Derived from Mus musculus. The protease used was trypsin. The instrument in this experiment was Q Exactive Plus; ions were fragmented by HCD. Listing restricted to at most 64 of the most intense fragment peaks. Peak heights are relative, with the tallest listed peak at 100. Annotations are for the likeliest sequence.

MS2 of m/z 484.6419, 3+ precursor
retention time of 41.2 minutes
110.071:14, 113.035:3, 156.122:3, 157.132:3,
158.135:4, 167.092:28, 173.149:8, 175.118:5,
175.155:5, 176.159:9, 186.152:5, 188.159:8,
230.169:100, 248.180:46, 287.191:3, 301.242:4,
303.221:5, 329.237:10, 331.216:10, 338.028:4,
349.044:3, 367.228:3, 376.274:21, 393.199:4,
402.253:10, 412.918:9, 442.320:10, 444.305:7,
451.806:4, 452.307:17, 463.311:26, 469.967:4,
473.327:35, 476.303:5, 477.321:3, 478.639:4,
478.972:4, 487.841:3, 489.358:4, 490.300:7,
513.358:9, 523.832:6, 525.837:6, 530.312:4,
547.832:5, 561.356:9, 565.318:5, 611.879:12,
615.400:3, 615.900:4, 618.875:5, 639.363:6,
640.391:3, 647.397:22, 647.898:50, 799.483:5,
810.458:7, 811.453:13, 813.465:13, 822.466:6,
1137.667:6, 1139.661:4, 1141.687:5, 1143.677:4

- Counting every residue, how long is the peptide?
  A total of 7 residues.

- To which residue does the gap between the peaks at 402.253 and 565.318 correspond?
  Here the gap is 163.065, a match for tyrosine (Y) with its residue mass of 163.063.

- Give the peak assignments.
  * 376.274 = y(1) +K(+229.16)
* 473.327 = y(2) +P
* 444.305 = y(4)^2+ +GK(+229.16)
* 525.837 = y(5)^2+ +Y
* 561.356 = y(6)^2+ +A
* 331.216 = b(1) +(+229.16)-T
* 402.253 = b(2) +A
* 565.318 = b(3) +Y
* 490.300 = b(5)^2+ +GK(+229.16)
* 530.312 = b(6)-NH3^2+
* 303.221 = a(1)
* 478.639 = parent-H2O^3+
* 230.169 = whole tag
* 478.972 = parent-H2O^3+ 13C

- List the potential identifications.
  (+229.16)-TAYGK(+229.16)PK(+229.16) [99%]

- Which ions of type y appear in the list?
  y1, y2, y4, y5 and y6.

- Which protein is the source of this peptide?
  Inner nuclear membrane protein Man1 (Lemd3, Q9WU40), residues 450 to 456.

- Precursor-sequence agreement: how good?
  Theoretical m/z = 484.6445, thus error = -5.3 ppm.